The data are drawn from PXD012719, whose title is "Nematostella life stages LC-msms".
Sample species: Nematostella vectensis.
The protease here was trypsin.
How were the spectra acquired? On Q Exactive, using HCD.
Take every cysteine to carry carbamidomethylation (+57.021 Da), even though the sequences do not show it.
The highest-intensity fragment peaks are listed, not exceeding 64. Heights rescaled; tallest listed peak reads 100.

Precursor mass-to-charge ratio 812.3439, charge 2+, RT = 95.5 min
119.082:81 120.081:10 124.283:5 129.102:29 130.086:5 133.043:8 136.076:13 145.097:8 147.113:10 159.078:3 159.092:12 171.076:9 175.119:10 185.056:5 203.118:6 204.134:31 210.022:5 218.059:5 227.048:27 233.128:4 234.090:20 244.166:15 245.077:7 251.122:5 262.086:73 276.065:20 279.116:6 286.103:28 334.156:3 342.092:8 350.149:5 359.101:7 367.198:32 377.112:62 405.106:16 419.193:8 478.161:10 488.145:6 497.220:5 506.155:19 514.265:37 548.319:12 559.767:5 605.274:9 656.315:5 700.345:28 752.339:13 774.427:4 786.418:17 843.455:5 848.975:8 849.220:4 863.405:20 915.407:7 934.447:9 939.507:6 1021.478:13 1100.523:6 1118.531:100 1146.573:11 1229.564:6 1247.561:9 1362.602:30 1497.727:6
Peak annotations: 1118.531 is y9+, 262.086 is b2+, 377.112 is b3+, 514.265 is y4+, 367.198 is y3+, 204.134 is y2+, 1362.602 is y11+, 129.102 is y1-H2O+, 700.345 is y5+, 276.065 is int. CD, 863.405 is y6+, 234.090 is a2+, 506.155 is b4+, 405.106 is int. CDE, 752.339 is int. PSAYWF, 136.076 is imm Y, 1021.478 is y8+, 159.092 is imm W, 478.161 is a4+, 120.081 is imm F, 147.113 is y1+, 605.274 is int. PSAYW, 934.447 is y7+, 419.193 is int. PSAY, 133.043 is imm C(cam), 245.077 is int. DE, 359.101 is b3-H2O+, 1229.564 is y10-H2O+, 488.145 is b4-H2O+, 1100.523 is y9-H2O+, 559.767 is y9++, 130.086 is y1-NH3+, 497.220 is int. YWF, 350.149 is int. YW, 159.078 is int. SA, 334.156 is int. WF
Best candidate: TCDEPSAYWFYGK
Match probability: 75%
Alternative assignments: nothing close